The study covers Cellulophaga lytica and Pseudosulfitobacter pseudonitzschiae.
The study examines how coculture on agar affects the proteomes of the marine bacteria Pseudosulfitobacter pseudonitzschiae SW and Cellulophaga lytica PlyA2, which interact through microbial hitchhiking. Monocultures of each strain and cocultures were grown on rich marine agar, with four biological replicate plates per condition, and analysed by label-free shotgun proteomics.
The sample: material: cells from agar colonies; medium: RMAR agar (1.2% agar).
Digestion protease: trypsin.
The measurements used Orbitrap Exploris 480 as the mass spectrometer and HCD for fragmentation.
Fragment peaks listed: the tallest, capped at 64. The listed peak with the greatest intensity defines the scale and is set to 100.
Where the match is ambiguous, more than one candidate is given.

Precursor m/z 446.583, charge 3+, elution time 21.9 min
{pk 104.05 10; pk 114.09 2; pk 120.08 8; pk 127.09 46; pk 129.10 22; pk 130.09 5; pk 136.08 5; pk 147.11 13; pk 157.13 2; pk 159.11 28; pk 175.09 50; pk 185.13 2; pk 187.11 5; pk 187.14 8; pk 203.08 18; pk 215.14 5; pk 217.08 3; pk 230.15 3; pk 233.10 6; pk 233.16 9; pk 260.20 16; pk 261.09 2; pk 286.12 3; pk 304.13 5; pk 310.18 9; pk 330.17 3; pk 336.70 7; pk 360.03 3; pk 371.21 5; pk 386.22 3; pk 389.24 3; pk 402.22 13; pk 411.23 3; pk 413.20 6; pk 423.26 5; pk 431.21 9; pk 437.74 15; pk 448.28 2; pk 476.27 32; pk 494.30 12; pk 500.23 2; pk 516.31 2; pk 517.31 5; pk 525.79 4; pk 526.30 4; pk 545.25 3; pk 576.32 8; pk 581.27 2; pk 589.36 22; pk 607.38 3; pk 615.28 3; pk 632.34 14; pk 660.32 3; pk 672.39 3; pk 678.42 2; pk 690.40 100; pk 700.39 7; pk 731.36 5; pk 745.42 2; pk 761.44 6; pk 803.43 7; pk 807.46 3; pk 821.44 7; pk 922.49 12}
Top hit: SVTKDEALALYK
Conf.: 0.99
PTMs: none
Formula: C60H100N14O20
Calculated monoisotopic mass: 1336.7238 Da
Share of listed intensity explained: 23%
Cleavages seen: 10 of 11
Protein match: Threonine--tRNA ligase (thrS, F0RHF8)
Protein positions: 140-151
Species: Cellulophaga lytica
Fragment annotation:
  159.11 a2+
  129.10 y1-H2O+
  147.11 y1+
  922.49 y8+
  494.30 y4+
  310.18 y2+
  576.32 y10++
  187.11 b2+
  731.36 b7+
  136.08 immonium Y
  423.26 y3+
  130.09 y1-NH3+
  526.30 y9++ isotope
  525.79 y9++
  607.38 y5+
  660.32 b6+
  807.46 y7+
  678.42 y6+
Probably co-isolated: AMTISEIK, 2+, precursor 446.75. Ions: b2+ 203.08, y2+ 260.20, b3+ 304.13, y3+ 389.24, y4+ 476.27, y5+ 589.36, y6+ 690.40, y7+ 821.44